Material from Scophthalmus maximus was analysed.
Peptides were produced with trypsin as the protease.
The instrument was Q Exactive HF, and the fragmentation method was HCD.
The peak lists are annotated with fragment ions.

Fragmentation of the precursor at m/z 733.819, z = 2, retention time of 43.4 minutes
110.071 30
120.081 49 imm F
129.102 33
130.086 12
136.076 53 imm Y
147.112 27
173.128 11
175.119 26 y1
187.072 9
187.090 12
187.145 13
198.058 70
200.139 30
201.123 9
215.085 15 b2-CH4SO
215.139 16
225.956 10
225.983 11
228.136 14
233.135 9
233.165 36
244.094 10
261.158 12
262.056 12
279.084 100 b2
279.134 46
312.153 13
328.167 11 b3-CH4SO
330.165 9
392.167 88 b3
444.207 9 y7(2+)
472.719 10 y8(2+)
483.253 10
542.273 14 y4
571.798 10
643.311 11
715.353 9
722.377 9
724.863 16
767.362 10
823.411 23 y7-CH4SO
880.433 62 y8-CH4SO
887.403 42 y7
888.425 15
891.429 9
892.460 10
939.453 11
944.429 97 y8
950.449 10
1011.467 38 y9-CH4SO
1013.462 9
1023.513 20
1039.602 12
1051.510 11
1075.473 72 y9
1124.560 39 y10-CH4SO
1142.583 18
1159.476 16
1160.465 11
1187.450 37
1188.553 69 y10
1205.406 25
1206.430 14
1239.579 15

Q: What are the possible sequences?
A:
1. MM(+15.99)LMGPM(+15.99)TGFYR	very likely
2. M(+15.99)MLMGPM(+15.99)TGFYR	long shot

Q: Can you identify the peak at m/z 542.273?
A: Ion y4 is the peak at m/z 542.273: the last 4 residues (GFYR), charge 1+.

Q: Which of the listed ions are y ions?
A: y1, y4, y7, y8, y9 and y10.